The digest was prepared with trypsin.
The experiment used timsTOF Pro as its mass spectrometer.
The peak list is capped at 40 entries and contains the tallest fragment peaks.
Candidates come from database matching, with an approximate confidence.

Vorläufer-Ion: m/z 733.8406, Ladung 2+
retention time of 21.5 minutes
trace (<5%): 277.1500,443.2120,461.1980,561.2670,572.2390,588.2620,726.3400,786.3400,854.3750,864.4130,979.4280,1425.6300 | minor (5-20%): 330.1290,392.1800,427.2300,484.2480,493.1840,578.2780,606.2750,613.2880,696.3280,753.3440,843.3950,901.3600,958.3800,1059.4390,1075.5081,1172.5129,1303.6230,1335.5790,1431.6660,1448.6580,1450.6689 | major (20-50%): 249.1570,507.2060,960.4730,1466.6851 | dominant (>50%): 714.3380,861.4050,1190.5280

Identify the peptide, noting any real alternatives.
YIDDVFTEGHGTL [0.99]

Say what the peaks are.
427.2300 [y4], 484.2480 [y5], 613.2880 [y6], 714.3380 [y7], 861.4050 [y8], 960.4730 [y9], 1075.5081 [y10], 1190.5280 [y11], 1303.6230 [y12], 277.1500 [b2], 392.1800 [b3], 507.2060 [b4], 606.2750 [b5], 753.3440 [b6], 1335.5790 [b12], 696.3280 [y7-18], 843.3950 [y8-18], 1172.5129 [y11-18], 588.2620 [b5-18], 249.1570 [a2], 578.2780 [a5], 330.1290 [int DDV], 443.2120 [int IDDV]

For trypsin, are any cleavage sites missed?
The peptide contains none.

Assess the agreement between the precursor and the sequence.
Against the calculated m/z of 733.8435, the error is -4.0 ppm.

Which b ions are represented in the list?
b2, b3, b4, b5, b6 and b12.

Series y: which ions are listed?
y4, y5, y6, y7, y8, y9, y10, y11 and y12.